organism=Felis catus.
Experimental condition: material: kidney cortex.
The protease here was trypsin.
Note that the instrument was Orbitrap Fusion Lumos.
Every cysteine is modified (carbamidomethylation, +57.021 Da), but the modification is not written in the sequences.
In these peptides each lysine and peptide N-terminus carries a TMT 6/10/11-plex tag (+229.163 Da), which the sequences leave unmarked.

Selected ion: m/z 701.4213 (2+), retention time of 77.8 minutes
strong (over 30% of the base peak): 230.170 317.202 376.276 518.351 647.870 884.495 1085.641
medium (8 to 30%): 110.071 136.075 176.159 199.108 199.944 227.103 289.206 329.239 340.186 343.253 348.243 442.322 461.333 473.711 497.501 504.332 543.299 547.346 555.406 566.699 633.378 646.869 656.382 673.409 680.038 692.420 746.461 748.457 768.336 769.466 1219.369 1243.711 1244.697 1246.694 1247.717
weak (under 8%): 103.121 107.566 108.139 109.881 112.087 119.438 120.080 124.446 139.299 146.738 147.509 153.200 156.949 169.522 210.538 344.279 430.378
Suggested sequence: SPELLDAAK
Assignment confidence: confident
Next best: none close
Mods: only the fixed ones
Formula: C57[13C]8H110N12[15N]2O19
Explained intensity: 48%
Bond coverage: 6 of 8
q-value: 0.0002
Source protein: N-acylglucosamine 2-epimerase (RENBP, A0ABI7VT83)
Residues: 109-117
Measured neutral mass: 1400.828 Da
Stretches of unproven order: P2-E3
Assignments: cleaved tag (230.170) | a1 (289.206) | b1 (317.202) | int. PEL (340.186) | y1 (376.276) | y3 (518.351) | b3 (543.299) | y4 (633.378) | b4 (656.382) | prec-H2O 2+ (692.420) | y5 (746.461) | b5 (769.466) | b6 (884.495) | y8 (1085.641)